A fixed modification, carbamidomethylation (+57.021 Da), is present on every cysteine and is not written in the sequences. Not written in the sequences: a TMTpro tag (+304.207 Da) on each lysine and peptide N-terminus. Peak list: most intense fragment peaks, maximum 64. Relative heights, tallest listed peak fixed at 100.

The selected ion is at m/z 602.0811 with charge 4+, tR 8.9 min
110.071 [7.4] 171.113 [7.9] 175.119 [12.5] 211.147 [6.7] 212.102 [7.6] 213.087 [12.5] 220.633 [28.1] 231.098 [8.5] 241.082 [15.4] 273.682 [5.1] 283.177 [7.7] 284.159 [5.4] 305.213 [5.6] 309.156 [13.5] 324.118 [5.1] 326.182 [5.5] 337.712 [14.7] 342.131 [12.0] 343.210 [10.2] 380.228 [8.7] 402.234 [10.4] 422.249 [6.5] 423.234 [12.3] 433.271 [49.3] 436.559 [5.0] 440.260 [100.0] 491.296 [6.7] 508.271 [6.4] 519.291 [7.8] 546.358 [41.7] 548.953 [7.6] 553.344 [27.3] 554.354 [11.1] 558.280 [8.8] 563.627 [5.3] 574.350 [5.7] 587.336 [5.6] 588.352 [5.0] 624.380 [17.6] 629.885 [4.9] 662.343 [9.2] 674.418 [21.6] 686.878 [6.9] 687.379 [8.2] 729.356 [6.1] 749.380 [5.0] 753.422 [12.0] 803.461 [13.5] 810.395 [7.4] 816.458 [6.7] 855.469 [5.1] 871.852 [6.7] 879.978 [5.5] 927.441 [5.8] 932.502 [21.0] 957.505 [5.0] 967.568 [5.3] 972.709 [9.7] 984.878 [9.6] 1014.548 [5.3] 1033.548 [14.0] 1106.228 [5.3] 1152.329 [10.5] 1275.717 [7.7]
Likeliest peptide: QLQEETPPGGPLTEALPPAR - very strong, 99%
Mods: only the fixed ones | Elemental formula: C100[13C]7H174N26[15N]2O34 | Share of listed intensity explained: 63% | Protein's organism: Homo sapiens | Precursor neutral mass: 2404.295 Da | Stretches of unproven order: P8-P11, L12-T13, P18-A19
Assignments:
ion	m/z
y1	175.119
y3	343.210
y4	440.260
y4++	220.633
y5	553.344
y6	624.380
y7	753.422
y9	967.568
y13	1275.717
y14++	686.878
b1	433.271
b2	546.358
b3	674.418
b4	803.461
b5	932.502
b6	1033.548
y3-NH3	326.182
y4-H2O	422.249
y4-NH3	423.234
int(PGG)	212.102
int(ET-H2O)	213.087
int(ET)	231.098
int(PPGG)	309.156
int(PPGGPL)	519.291
tag ion	305.213
y14++ isotope	687.379

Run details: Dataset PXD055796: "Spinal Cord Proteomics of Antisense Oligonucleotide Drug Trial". The biological material was derived from Homo sapiens. Sample details: run type: fraction series; material: spinal cord tissue; extract: high-pH reversed-phase peptide fraction; fraction: 60. Cleavage enzyme: trypsin. Instrument: Orbitrap Astral; fragmentation: HCD.